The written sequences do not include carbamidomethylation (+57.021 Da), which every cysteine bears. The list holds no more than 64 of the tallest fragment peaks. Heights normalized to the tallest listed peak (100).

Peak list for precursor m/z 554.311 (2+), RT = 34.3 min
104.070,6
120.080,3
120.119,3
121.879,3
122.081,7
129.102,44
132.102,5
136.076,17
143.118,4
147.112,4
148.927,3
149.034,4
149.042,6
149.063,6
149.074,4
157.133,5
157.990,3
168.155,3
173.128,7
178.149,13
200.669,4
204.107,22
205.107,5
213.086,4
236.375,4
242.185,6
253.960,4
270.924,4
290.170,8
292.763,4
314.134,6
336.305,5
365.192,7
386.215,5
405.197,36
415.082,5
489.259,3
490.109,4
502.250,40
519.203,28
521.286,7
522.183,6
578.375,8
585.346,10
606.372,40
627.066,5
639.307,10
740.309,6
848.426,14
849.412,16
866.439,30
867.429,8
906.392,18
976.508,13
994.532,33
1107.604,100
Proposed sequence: LKQVHPDTGI - 0.99
Elemental formula: C49H82N14O15; Calculated mass: 1106.6084 Da; Matched intensity: 39%; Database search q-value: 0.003; Measured neutral mass: 1106.607 Da
Peaks accounted for: 132.102: y1; 242.185: b2; 290.170: y3; 314.134: internal PDT; 365.192: internal QVH; 405.197: y4; 489.259: y9-NH3 2+; 502.250: y5; 578.375: a5; 606.372: b5; 639.307: y6; 848.426: y8-H2O; 849.412: y8-NH3; 866.439: y8; 994.532: y9

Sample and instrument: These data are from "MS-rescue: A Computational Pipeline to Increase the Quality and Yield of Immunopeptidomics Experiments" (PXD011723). The specimen is from Homo sapiens. The peptides under study were measured in the absence of a protease digestion step. The instrument used was Orbitrap Fusion Lumos.